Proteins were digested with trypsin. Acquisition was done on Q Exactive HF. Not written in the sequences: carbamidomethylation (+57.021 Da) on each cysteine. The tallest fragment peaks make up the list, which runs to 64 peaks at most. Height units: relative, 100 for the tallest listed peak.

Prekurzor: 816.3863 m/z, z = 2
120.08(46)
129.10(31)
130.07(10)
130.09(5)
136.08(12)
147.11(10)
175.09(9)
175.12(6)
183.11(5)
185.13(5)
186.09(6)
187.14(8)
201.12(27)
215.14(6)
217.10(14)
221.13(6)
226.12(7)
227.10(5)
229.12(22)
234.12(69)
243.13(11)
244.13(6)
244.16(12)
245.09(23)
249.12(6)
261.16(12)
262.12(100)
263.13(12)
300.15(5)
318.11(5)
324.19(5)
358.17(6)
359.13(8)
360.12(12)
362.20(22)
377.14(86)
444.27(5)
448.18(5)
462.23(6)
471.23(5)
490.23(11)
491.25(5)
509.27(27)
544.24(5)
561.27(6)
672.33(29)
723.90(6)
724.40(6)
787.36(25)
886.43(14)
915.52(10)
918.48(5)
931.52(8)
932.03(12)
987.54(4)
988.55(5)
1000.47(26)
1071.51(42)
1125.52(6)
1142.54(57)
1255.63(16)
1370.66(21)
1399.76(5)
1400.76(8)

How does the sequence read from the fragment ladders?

At charge 2+, a precursor m/z of 816.3863 gives a neutral mass of 1630.758 Da.

y ladder, read from the C-terminal end, beginning with water plus a proton (19.018):
y1 147.11: +128.09 = K
y2 261.16: +114.05 = N
y3 362.20: +101.04 = T
y4 509.27: +147.07 = F
y5 672.33: +163.06 = Y
y6 787.36: +115.03 = D
y7 886.43: +99.07 = V
y8 1000.47: +114.04 = N
y9 1071.51: +71.04 = A
y10 1142.54: +71.03 = A
y11 1255.63: +113.09 = L/I
y12 1370.66: +115.03 = D
What is left from the last y ion to MH+: 261.11 = maybe F + N; order not shown

b ladder (N-terminus first), start = proton (1.007):
b2 262.12: +261.11 = maybe F + N; order not shown
b3 377.14: +115.02 = D
b4 490.23: +113.09 = L/I
b5 561.27: +71.04 = A

Combined: [gap 261.11]DLAANVDYFTNK. These steps give only the mass of each gap. L = Leu or Ile.

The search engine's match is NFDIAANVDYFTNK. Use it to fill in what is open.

261.11 = NF (calculated 261.111)
Calculated mass 1630.763 Da; observed 1630.758 Da.

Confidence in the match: high
Assignments: 147.11 [y1], 261.16 [y2], 362.20 [y3], 509.27 [y4], 672.33 [y5], 787.36 [y6], 886.43 [y7], 1000.47 [y8], 1071.51 [y9], 1142.54 [y10], 1255.63 [y11], 1370.66 [y12], 262.12 [b2], 377.14 [b3], 490.23 [b4], 561.27 [b5], 129.10 [y1-H2O], 130.09 [y1-NH3], 244.13 [y2-NH3], 1125.52 [y10-NH3], 245.09 [b2-NH3], 359.13 [b3-H2O], 360.12 [b3-NH3], 544.24 [b5-NH3], 234.12 [a2], 462.23 [a4], 185.13 [int IA], 186.09 [int AN], 201.12 [int DI-CO], 221.13 [int FT-CO], 229.12 [int DI], 249.12 [int FT], 300.15 [int DIA], 120.08 [imm(F)], 136.08 [imm(Y)]